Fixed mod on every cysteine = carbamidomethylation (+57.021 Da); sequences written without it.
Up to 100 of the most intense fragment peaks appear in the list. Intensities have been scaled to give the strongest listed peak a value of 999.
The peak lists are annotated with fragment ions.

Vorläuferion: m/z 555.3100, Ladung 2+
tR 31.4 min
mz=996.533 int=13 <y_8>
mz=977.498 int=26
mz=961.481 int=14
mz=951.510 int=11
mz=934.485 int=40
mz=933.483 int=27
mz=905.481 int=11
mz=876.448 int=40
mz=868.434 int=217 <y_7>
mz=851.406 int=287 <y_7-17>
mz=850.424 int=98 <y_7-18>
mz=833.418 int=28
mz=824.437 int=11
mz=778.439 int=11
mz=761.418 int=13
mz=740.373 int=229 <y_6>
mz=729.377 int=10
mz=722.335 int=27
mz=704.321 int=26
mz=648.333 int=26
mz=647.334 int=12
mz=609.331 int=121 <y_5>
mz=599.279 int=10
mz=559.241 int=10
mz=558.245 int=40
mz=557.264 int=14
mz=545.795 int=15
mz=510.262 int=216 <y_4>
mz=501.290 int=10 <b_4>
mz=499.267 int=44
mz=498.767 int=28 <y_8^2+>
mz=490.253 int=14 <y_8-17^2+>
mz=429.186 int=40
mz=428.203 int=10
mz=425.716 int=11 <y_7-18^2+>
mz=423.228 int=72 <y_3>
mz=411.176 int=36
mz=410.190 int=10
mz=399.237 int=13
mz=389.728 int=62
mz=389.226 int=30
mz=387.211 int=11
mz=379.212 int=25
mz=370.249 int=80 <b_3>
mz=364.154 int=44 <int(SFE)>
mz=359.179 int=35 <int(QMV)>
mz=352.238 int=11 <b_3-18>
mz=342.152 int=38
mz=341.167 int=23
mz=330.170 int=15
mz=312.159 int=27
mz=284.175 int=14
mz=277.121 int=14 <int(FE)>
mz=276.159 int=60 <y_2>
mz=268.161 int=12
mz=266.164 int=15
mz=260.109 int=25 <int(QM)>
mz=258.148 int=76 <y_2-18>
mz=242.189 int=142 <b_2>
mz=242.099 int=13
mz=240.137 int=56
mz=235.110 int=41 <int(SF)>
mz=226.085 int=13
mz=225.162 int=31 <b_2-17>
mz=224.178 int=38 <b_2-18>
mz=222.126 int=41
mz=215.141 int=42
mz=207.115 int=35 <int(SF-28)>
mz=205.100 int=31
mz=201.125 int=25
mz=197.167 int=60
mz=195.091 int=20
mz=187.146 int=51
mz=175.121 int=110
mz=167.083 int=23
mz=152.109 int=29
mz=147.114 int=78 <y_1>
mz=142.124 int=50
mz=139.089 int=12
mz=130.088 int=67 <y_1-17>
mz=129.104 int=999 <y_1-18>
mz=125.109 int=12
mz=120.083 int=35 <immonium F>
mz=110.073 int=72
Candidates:
1. LKQMVSFEK, 0.99
Chemical formula: C50H84N12O14S
Calculated monoisotopic mass: 1108.5951 Da
From protein: T-box transcription factor TBX20 (TBX20, Q9UMR3)
Protein positions: 197-205

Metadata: This sample is of Homo sapiens origin. For these spectra the fragmentation method was HCD.